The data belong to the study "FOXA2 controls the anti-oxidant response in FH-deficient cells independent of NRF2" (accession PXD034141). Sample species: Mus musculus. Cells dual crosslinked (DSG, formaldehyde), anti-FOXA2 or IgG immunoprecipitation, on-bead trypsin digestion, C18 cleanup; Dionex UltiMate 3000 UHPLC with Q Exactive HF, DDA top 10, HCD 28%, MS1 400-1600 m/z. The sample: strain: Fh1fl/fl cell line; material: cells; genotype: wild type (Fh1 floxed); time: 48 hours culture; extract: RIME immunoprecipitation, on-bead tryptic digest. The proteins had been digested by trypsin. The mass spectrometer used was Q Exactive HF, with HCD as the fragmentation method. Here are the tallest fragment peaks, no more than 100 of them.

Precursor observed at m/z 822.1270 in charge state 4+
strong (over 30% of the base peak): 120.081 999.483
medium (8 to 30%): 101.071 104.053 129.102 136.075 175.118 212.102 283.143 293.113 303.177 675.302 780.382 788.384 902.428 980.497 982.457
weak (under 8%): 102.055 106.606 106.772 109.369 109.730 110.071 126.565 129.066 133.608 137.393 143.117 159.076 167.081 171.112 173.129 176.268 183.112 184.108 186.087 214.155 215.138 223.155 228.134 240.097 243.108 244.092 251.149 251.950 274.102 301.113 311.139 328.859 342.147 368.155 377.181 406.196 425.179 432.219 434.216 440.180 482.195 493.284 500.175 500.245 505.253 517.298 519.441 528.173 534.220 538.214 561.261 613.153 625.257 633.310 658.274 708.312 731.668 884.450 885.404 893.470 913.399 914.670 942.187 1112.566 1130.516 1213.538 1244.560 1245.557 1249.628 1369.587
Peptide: ADNNFNKEQQNAFYEILN[Deamidated]MPNLNEEQR with an M+1 precursor (30%); or ADNN[Deamidated]FNKEQQNAFYEILNMPNLNEEQR with an M+1 precursor (20%); or ADNNFNKEQQN[Deamidated]AFYEILN[Deamidated]MPNLNEEQR (5%)
Precursor neutral mass: 3284.479 Da (M+1 peak)
Fragment matches (best match): immonium Q = 101.071; immonium E = 102.055; immonium M = 104.053; immonium F = 120.081; immonium Y = 136.075; a2 = 159.076; y1 = 175.118; internal PN-CO = 184.108; internal NA = 186.087; internal PN = 212.102; internal NL = 228.134; internal QN = 243.108; internal NE = 244.092; internal FY-CO = 283.143; internal YE = 293.113; b3 = 301.113; y2 = 303.177; internal FY = 311.139; internal YEI = 406.196; y3 = 432.219; internal FYE = 440.180; y8 2+ = 500.245; y4 = 561.261; y5-NH3 = 658.274; y5 = 675.302; y6 = 788.384; y7-NH3 = 885.404; y7 = 902.428; y8-NH3 = 982.457; y8 = 999.483; y9 = 1130.516; y10 = 1245.557